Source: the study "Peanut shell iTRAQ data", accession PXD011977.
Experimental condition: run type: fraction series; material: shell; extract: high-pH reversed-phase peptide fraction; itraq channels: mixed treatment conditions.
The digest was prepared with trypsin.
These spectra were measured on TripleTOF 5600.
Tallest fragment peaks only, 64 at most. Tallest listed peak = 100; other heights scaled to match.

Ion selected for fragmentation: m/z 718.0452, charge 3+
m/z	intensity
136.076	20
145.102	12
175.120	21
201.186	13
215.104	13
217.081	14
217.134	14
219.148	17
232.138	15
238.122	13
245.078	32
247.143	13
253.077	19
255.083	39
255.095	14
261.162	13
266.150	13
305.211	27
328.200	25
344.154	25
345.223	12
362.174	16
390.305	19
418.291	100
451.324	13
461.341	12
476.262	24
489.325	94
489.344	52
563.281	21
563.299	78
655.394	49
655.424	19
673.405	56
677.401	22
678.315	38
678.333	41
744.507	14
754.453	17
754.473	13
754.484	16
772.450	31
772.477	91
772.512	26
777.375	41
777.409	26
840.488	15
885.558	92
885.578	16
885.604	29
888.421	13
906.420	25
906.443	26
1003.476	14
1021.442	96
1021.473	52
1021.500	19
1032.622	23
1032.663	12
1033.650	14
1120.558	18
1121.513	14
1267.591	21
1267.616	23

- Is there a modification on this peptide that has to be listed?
  Yes, the peptide bears an iTRAQ 8-plex tag on the N-terminus.

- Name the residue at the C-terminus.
  Residue: arginine (R).

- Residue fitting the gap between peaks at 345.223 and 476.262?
  Subtraction gives 131.039, which matches the residue mass of methionine (M) (131.040).

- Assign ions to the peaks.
  175.120 = y1 +R; 232.138 = y2 +G; 345.223 = y3 +L; 476.262 = y4 +M; 563.299 = y5 +S; 678.333 = y6 +D; 906.443 = y8 +EV; 1021.473 = y9 +D; 1267.591 = y11 +FV; 418.291 = b1 +(itraq8)-I; 489.325 = b2 +A; 772.477 = b5 +PSV; 885.578 = b6 +I; 1032.622 = b7 +F; 328.200 = y3-NH3; 888.421 = y8-H2O; 754.473 = b5-H2O; 390.305 = a1; 461.341 = a2; 305.211 = tag ion

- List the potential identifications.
  (itraq8)-IAPSVIFVDEVDSMLGR
How sure: high

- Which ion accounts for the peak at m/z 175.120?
  m/z 175.120: y1, the last residue (R), charge 1+.

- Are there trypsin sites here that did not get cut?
  Count: 0.

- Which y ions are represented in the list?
  y1, y2, y3, y4, y5, y6, y8, y9 and y11.

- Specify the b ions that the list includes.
  b1, b2, b5, b6 and b7.